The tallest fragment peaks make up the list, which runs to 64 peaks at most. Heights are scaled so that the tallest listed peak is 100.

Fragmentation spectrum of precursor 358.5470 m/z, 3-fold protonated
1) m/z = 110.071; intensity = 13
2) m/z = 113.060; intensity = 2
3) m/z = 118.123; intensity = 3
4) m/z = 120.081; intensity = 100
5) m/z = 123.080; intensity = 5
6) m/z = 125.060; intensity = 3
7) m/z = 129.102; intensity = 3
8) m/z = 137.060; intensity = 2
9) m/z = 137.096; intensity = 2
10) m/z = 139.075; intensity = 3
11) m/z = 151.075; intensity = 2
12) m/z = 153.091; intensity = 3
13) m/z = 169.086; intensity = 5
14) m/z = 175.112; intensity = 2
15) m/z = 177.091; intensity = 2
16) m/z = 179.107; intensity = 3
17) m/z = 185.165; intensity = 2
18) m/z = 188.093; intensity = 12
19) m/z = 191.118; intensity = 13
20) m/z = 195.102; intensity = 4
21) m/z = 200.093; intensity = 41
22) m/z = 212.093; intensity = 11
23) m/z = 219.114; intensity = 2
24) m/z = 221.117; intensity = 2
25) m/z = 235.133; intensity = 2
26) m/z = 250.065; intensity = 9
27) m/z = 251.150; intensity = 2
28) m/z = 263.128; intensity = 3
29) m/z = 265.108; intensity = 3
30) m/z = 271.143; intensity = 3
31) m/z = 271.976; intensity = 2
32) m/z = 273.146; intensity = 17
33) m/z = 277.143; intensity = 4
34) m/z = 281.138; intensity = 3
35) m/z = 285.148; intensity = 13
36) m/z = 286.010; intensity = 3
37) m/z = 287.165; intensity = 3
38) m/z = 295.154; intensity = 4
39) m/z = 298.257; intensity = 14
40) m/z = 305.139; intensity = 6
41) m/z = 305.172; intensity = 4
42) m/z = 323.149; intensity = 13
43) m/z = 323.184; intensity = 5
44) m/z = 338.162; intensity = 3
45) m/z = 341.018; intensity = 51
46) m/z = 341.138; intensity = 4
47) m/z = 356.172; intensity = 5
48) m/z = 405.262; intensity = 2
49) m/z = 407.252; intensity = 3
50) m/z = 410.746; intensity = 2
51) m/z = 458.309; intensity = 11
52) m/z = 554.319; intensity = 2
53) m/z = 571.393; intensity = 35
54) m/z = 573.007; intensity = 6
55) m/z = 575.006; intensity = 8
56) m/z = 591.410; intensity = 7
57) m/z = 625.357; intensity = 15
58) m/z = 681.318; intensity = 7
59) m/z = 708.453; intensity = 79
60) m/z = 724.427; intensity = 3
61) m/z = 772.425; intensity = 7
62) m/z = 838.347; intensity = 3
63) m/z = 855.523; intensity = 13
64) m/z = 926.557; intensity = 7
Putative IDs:
  FAFHLRVLA	very high
Molecular formula: C53H80N14O10
Monoisotopic mass: 1072.6182 Da
Precursor mass error: +0.9 ppm
Bonds covered: 6 of 8
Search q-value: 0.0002
Precursor neutral mass: 1072.619 Da
Order not fixed by the main ion series: V7-A9
Fragment matches: 110.071 -> immonium H; 120.081 -> immonium F; 191.118 -> a2+; 219.114 -> b2+; 251.150 -> int. HL; 356.172 -> int. AFH; 407.252 -> int. HLR; 458.309 -> y4+; 554.319 -> int. FHLR; 571.393 -> y5+; 708.453 -> y6+; 772.425 -> b6+; 855.523 -> y7+; 926.557 -> y8+

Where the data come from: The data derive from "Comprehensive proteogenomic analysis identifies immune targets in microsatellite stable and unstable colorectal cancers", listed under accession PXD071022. The sample was sourced from Homo sapiens. Sample details: material: primary tumor tissue (colon); clinical group: colorectal adenocarcinoma; extract: HLA class I peptides (W6/32 immunoprecipitation). Sample preparation did not include digestion with a protease. The instrument in this experiment was Orbitrap Ascend.